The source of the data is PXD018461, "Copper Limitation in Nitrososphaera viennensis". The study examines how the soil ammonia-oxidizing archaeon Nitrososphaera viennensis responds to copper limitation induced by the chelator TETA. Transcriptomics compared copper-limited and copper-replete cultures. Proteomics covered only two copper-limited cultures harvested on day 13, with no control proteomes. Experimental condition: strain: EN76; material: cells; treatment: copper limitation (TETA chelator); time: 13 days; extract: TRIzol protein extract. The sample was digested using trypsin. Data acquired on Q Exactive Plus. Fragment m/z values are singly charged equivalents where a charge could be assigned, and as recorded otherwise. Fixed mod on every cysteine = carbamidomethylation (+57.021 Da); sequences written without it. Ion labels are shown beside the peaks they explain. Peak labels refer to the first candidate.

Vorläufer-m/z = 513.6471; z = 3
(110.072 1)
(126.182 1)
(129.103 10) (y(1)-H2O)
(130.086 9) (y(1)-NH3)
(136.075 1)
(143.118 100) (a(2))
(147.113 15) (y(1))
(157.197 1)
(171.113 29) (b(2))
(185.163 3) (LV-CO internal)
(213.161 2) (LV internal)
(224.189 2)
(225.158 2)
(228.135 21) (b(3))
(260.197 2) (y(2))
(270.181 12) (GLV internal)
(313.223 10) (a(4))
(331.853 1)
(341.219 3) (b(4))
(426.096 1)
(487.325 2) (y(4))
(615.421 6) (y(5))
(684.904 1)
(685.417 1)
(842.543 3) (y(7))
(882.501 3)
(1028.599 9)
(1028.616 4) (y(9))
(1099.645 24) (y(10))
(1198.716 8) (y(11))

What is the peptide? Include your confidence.
* GLGLVAGENIKNLLK (99%)